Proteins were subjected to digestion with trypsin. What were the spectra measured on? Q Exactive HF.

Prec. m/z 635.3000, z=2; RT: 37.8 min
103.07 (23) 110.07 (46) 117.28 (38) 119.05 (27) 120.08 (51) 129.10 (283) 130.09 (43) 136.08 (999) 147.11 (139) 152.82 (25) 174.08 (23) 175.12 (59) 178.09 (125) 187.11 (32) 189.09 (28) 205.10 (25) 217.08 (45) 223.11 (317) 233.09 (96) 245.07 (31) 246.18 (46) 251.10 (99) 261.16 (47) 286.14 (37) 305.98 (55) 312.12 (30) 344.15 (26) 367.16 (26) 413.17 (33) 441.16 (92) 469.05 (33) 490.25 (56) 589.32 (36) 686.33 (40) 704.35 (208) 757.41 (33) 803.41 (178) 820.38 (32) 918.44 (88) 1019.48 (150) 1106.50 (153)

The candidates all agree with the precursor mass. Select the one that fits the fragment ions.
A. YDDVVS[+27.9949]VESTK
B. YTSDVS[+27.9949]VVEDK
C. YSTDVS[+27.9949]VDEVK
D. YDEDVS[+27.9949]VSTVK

Candidate C: YSTDVS[+27.9949]VDEVK. The matched b and y ions number 2 for A, 7 for B, 10 for C and 3 for D.

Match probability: 0.90
Explained peaks:
Y immonium: 136.08
a2: 223.11
y1-18: 129.10
y6: 704.35
y7: 803.41
y10: 1106.50
y9: 1019.48
y1: 147.11
b2: 251.10
b2-18: 233.09
y8: 918.44
y4: 490.25
y2: 246.18
int. TD: 217.08
y1-17: 130.09
y6-18: 686.33
y5: 589.32
int. DE: 245.07
int. ST: 189.09
int. VDE: 344.15